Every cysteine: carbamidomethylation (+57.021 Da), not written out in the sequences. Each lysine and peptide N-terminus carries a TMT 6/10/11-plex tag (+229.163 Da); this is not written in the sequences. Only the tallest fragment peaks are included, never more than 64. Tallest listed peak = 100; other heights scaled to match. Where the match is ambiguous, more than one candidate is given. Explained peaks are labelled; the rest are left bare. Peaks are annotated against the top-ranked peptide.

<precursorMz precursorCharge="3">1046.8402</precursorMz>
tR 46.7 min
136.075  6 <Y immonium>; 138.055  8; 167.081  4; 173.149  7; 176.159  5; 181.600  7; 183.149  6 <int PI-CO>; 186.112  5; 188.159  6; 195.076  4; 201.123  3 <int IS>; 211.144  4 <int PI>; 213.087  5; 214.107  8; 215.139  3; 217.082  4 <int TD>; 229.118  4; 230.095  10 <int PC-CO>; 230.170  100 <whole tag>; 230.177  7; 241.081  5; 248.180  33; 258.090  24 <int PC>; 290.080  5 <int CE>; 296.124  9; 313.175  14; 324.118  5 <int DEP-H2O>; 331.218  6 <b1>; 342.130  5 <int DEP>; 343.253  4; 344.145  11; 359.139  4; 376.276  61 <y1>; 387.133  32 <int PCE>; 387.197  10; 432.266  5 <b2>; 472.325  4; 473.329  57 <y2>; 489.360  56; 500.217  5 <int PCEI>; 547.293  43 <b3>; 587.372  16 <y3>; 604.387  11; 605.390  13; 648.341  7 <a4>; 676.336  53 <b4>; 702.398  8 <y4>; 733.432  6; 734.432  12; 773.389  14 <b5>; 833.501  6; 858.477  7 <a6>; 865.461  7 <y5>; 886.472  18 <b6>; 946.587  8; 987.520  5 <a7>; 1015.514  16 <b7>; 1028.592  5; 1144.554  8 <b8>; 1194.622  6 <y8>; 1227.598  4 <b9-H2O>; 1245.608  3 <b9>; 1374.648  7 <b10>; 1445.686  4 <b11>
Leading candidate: TTDEPIEETEAPCEISELYDNPK
Certainty: very high
Intensity explained: 66%; Bonds covered: 17 of 22; Protein's organism: Rattus norvegicus; Order taken from the database: P12-I15, S16-L18

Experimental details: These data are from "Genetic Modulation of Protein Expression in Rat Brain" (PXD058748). The sample material stems from Rattus norvegicus. Conditions of this sample: material: whole brain. Protein cleavage by trypsin. The instrument in this experiment was Orbitrap Fusion; ions were fragmented by HCD.